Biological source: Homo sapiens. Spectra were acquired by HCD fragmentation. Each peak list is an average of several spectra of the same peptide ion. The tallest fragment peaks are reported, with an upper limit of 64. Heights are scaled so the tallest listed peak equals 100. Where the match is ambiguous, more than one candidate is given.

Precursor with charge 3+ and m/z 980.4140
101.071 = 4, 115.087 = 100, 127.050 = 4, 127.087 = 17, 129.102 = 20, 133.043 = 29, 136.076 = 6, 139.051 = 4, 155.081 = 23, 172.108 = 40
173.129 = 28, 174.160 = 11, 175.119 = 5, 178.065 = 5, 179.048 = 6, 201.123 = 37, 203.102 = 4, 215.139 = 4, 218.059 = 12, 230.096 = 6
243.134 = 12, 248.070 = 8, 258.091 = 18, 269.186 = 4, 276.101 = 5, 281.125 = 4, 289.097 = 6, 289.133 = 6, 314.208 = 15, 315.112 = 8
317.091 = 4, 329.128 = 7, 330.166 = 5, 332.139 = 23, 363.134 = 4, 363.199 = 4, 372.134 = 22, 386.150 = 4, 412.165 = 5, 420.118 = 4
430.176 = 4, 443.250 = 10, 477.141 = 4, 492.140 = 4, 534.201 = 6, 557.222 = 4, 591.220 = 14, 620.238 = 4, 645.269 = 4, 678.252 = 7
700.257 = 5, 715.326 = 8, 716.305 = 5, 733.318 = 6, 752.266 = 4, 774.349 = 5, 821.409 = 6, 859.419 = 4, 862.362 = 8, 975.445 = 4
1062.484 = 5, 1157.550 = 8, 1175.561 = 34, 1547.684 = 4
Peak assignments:
201.123 → b2
1175.561 → b10
133.043 → imm C(cam)
173.129 → a2
155.081 → y2-H2O
372.134 → PC(cam)N internal
314.208 → b3
591.220 → y6
443.250 → b4
1157.550 → b10-H2O
315.112 → y3-H2O
329.128 → PC(cam)A internal
678.252 → y7
534.201 → y5
1062.484 → b9
700.257 → PC(cam)NPC(cam)A internal
330.166 → LES internal
774.349 → b7
430.176 → PC(cam)AT internal
492.140 → SEDC(cam) internal
645.269 → PC(cam)ATTN internal
Likeliest peptide: SLLESEDC(cam)KLPC(cam)NPC(cam)ATTNASGNSC(cam)GP
Confidence in the match: 0.90
Next best: nothing close
Cleavages seen: 9 of 26
From protein: Keratin, type I cuticular Ha4 (KRT34, O76011)
Residues: 358-384
Order taken from the database: S1-L2, S5-D7, C8-K9, P11-A20, N23-P27